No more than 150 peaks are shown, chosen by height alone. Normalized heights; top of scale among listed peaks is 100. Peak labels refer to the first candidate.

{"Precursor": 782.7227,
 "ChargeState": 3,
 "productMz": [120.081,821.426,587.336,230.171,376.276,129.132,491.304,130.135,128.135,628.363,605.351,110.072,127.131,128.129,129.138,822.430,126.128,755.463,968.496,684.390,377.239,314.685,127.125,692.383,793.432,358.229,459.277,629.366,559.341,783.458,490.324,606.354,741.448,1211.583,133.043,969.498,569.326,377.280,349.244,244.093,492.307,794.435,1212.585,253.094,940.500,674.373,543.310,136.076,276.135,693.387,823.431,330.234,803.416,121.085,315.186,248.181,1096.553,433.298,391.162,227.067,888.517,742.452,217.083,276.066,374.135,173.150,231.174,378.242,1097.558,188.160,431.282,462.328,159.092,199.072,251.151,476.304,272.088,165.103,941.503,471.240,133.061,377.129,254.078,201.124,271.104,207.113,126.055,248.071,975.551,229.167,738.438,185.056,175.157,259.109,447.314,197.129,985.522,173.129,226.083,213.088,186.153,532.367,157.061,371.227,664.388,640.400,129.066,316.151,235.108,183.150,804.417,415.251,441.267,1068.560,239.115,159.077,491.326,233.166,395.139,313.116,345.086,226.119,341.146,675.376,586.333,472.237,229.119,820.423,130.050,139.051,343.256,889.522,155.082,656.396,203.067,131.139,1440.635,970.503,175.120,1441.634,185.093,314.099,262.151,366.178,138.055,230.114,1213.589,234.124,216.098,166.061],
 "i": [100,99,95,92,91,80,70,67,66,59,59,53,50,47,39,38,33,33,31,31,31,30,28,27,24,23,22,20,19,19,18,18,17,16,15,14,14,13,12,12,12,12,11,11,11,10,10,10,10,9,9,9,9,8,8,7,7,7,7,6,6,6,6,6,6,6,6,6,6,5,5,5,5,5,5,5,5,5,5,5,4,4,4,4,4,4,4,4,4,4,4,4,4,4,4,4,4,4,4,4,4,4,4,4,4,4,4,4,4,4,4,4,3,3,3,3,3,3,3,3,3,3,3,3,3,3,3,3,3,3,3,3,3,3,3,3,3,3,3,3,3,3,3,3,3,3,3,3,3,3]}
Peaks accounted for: {"376.28": "y1", "491.30": "y2", "628.36": "y3", "314.69": "y3²⁺", "741.45": "y4", "371.23": "y4²⁺", "888.52": "y5", "975.55": "y6", "377.24": "b1", "490.32": "b2", "605.35": "b3", "692.38": "b4", "821.43": "b5", "968.50": "b6", "1096.55": "b7", "1211.58": "b8", "587.34": "b3-H2O", "674.37": "b4-H2O", "803.42": "b5-H2O", "1440.64": "b10-H2O", "349.24": "a1", "462.33": "a2", "664.39": "a4", "793.43": "a5", "940.50": "a6", "1068.56": "a7", "185.06": "int. DS-H2O", "199.07": "int. SE-H2O", "201.12": "int. ID-CO", "203.07": "int. DS", "207.11": "int. SF-CO", "216.10": "int. QN(deam)-CO", "217.08": "int. SE", "229.12": "int. ID", "235.11": "int. SF", "244.09": "int. QN(deam)", "248.07": "int. C(cam)S", "251.15": "int. LH", "253.09": "int. HN(deam)", "276.07": "int. N(deam)C(cam)", "276.14": "int. FQ", "316.15": "int. IDS", "366.18": "int. LHN(deam)", "377.13": "int. C(cam)SF-H2O", "391.16": "int. FQN(deam)", "395.14": "int. C(cam)SF", "110.07": "imm. H", "120.08": "imm. F", "133.04": "imm. C(cam)", "230.17": "cleaved tag", "126.13": "reporter", "127.13": "reporter", "127.13": "reporter", "128.13": "reporter", "128.14": "reporter", "129.13": "reporter", "129.14": "reporter", "130.14": "reporter", "131.14": "reporter", "121.09": "imm. F iso1", "231.17": "cleaved tag iso1", "315.19": "y3²⁺ iso1", "377.28": "y1 iso1", "378.24": "b1 iso1", "491.33": "b2 iso1", "492.31": "y2 iso1", "606.35": "b3 iso1", "629.37": "y3 iso1", "675.38": "b4-H2O iso1", "693.39": "b4 iso1", "742.45": "y4 iso1", "794.44": "a5 iso1", "804.42": "b5-H2O iso1", "822.43": "b5 iso1", "823.43": "b5 iso2", "889.52": "y5 iso1", "941.50": "a6 iso1", "969.50": "b6 iso1", "970.50": "b6 iso2", "1097.56": "b7 iso1", "1212.59": "b8 iso1", "1213.59": "b8 iso2", "1441.63": "b10-H2O iso1"}
Call: (tmt)-FIDSEFQN(deam)C(cam)SFLHN(deam)K(tmt)
Confidence: 0.90
Other possibilities: (tmt)-FIDSEFQ(deam)NC(cam)SFLHN(deam)K(tmt) (0.05)
The doubt is over which residue is modified.
Molecular formula: C100[13C]8H158N22[15N]2O32S | Calculated monoisotopic mass: 2345.1404 Da | Error: +2.5 ppm | Intensity explained: 81% | Bonds covered: 14 of 14 | Species: Mus musculus

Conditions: Sample origin: Mus musculus.